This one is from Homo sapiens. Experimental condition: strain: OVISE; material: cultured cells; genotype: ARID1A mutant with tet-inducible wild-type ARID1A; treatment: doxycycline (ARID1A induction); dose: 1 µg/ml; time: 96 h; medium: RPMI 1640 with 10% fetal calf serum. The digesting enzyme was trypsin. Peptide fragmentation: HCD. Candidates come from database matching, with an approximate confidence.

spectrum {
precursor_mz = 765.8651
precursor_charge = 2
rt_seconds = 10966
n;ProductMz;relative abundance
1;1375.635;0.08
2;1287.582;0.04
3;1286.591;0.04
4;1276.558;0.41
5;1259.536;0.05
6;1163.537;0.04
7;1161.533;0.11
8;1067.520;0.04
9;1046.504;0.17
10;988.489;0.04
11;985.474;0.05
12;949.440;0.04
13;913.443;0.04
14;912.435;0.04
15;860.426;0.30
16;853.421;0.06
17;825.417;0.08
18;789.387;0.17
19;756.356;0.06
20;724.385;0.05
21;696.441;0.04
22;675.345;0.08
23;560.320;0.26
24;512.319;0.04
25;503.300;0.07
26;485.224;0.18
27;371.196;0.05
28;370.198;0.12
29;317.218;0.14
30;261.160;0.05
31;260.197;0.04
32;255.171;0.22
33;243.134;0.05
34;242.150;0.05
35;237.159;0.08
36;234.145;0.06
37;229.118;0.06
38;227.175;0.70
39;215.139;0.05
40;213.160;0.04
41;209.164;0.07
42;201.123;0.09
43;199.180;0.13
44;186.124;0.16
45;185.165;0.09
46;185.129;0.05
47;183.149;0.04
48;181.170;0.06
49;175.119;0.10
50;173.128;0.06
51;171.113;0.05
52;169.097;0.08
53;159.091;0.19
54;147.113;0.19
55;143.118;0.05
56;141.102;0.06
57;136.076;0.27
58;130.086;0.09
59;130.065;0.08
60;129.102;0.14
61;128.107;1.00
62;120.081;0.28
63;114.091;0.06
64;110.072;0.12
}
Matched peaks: a1 (128.11) | y1-H2O (129.10) | y1-NH3 (130.09) | internal-GL-CO (143.12) | y1 (147.11) | imm. W (159.09) | internal-GL (171.11) | a2 (227.18) | b2-H2O (237.16) | b2 (255.17) | y2 (260.20) | y3 (317.22) | b3 (370.20) | b4 (485.22) | y4 (503.30) | y5 (560.32) | y6 (675.35) | y7 (789.39) | y8 (860.43) | y9 (1046.50) | y10 (1161.53) | y11-NH3 (1259.54) | y11 (1276.56) | y12 (1375.64)
Proposed peptide: (ac)-IVDDWANDGWGLK (0.99)
Modified residues: acetylation on the N-terminus | Chemical formula: C70H99N17O22 | Precursor mass error: +0.4 ppm | Explained intensity: 63% | Neutral mass: 1529.716 Da | Order not fixed by the main ion series: none
Likely interfering peptide: LRPDANSAYQDTLEFLMASR, 3+, precursor 766.71. Ions: y1 (175.12) | y6 (724.39) | b8 (825.42) | y7 (853.42) | b9 (988.49)